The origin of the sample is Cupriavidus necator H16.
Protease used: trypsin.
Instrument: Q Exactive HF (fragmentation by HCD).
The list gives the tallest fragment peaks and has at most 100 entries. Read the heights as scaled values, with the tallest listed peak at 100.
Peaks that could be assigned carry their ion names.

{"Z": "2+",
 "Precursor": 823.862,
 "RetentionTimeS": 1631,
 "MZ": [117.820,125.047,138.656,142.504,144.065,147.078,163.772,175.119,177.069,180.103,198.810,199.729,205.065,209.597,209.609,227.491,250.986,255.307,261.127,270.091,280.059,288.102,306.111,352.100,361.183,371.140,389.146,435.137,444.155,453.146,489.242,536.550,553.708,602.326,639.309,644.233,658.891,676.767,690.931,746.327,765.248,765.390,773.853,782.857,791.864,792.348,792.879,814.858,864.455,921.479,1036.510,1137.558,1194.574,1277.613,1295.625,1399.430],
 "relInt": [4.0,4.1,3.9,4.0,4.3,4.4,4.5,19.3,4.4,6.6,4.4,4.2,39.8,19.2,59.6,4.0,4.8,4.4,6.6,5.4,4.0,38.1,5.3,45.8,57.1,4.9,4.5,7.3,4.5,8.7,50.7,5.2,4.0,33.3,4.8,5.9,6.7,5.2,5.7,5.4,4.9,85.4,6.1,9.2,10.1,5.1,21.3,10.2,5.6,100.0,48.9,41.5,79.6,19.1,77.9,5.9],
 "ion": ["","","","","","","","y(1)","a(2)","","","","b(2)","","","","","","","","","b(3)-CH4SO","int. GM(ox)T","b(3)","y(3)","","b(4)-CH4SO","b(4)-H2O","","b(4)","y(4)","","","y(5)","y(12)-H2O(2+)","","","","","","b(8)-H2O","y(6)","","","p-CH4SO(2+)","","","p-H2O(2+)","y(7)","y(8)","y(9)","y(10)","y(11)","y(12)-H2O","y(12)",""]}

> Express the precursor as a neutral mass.
1645.709 Da, obtained as 2 × (m/z − 1.00728).

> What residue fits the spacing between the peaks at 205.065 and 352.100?
Delta = 147.035; match: methionine (M) with oxidation (residue mass 147.035).

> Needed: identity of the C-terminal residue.
The residue is arginine (R).

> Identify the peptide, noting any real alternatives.
M(ox)GM(ox)TGTDGVYIQGER (99%)

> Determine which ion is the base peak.
The peak at m/z 921.479 is y(8): the last 8 residues (GVYIQGER), charge 1+.

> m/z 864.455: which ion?
m/z 864.455, ion y(7), the last 7 residues (VYIQGER), charge 1+.